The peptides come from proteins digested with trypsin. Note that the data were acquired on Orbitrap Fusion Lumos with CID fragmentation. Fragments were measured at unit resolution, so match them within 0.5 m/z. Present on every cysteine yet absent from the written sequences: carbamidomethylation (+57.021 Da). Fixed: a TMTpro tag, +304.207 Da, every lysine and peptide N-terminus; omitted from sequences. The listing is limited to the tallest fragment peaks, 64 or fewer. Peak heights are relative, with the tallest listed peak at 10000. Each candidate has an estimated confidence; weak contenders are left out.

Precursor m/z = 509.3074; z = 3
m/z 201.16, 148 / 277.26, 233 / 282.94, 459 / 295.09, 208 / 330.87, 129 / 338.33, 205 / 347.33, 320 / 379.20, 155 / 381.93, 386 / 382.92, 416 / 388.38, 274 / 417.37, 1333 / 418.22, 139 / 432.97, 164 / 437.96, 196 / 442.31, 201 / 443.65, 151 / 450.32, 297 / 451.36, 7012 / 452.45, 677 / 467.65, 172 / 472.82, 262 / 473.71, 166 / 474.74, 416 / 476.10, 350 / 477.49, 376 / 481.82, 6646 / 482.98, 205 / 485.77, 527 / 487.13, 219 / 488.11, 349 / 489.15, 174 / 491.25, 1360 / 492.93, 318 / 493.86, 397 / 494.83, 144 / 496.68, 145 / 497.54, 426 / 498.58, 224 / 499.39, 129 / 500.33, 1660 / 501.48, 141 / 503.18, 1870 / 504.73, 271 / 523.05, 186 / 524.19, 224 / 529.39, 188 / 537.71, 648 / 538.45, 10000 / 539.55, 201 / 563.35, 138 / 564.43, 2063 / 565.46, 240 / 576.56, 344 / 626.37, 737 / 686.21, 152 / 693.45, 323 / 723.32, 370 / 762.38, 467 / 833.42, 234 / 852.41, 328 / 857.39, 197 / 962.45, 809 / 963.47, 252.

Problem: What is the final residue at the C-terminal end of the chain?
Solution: Lysine (K)

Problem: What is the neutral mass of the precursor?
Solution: 1524.900 Da; that is (m/z − 1.00728) times 3.

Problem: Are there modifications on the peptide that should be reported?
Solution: No.

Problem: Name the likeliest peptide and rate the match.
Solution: SQLEAEIK, probability 0.95

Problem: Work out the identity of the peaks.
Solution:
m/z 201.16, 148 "unassigned" / 277.26, 233 "unassigned" / 282.94, 459 "unassigned" / 295.09, 208 "unassigned" / 330.87, 129 "unassigned" / 338.33, 205 "unassigned" / 347.33, 320 "unassigned" / 379.20, 155 "unassigned" / 381.93, 386 "b4^2" / 382.92, 416 "y4^2" / 388.38, 274 "unassigned" / 417.37, 1333 "b5^2" / 418.22, 139 "unassigned" / 432.97, 164 "unassigned" / 437.96, 196 "unassigned" / 442.31, 201 "unassigned" / 443.65, 151 "unassigned" / 450.32, 297 "unassigned" / 451.36, 7012 "y1" / 452.45, 677 "y1+i" / 467.65, 172 "unassigned" / 472.82, 262 "unassigned" / 473.71, 166 "unassigned" / 474.74, 416 "unassigned" / 476.10, 350 "unassigned" / 477.49, 376 "unassigned" / 481.82, 6646 "b6^2" / 482.98, 205 "unassigned" / 485.77, 527 "unassigned" / 487.13, 219 "unassigned" / 488.11, 349 "unassigned" / 489.15, 174 "unassigned" / 491.25, 1360 "unassigned" / 492.93, 318 "unassigned" / 493.86, 397 "unassigned" / 494.83, 144 "unassigned" / 496.68, 145 "unassigned" / 497.54, 426 "unassigned" / 498.58, 224 "unassigned" / 499.39, 129 "unassigned" / 500.33, 1660 "unassigned" / 501.48, 141 "unassigned" / 503.18, 1870 "unassigned" / 504.73, 271 "unassigned" / 523.05, 186 "unassigned" / 524.19, 224 "unassigned" / 529.39, 188 "unassigned" / 537.71, 648 "unassigned" / 538.45, 10000 "b7^2" / 539.55, 201 "unassigned" / 563.35, 138 "unassigned" / 564.43, 2063 "y2" / 565.46, 240 "y2+i" / 576.56, 344 "unassigned" / 626.37, 737 "unassigned" / 686.21, 152 "unassigned" / 693.45, 323 "y3" / 723.32, 370 "unassigned" / 762.38, 467 "b4" / 833.42, 234 "b5" / 852.41, 328 "unassigned" / 857.39, 197 "unassigned" / 962.45, 809 "b6" / 963.47, 252 "b6+i".

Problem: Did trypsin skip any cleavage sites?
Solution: No.

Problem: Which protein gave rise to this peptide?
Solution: Kinesin-like protein KIF14 (KIF14, Q15058), residues 937 to 944.

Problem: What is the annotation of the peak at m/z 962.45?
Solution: The signal at m/z 962.45 corresponds to b6, namely the first 6 residues (SQLEAE), charge 1+.

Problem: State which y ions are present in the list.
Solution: y1, y2, y3 and y4.